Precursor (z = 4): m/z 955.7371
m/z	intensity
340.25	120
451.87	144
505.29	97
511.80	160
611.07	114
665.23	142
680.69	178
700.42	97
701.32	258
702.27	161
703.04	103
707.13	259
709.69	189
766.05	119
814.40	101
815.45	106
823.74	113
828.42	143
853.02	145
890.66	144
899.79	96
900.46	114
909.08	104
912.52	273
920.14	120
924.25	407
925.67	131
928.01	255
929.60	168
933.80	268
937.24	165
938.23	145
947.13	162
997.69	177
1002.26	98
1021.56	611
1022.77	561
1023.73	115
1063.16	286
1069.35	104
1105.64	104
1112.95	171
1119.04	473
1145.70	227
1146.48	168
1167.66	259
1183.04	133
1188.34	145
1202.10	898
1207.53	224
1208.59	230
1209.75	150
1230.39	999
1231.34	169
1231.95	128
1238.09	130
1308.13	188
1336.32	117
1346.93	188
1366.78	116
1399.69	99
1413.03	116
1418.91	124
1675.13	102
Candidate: GDFFPPERPQQLPHGLGGIGMGLGPGGQPIDANHLNK picked at isotope +1
P(correct): 0.85
Alternative assignments: none close
Modified residues: none; Elemental formula: C170H260N50O49S; Explained intensity: 32%; Bond coverage: 8 of 36; Organism: Homo sapiens
Peak labels:
701.32: b20³⁺
707.13: b12²⁺
766.05: y15²⁺
909.08: b16²⁺
924.25: y8
933.80: b28³⁺
1002.26: y21²⁺
1021.56: y9
1202.10: b23²⁺
1230.39: b24²⁺
1399.69: b28²⁺ or y14-H2O

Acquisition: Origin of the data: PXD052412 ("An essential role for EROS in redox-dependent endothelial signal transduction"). Taxonomy: Homo sapiens. Experimental condition: strain: HUVEC; material: cells. The protease used was trypsin. Acquisition: CID on LTQ Orbitrap Elite. Low-resolution MS/MS; allow 0.5 m/z on fragment masses.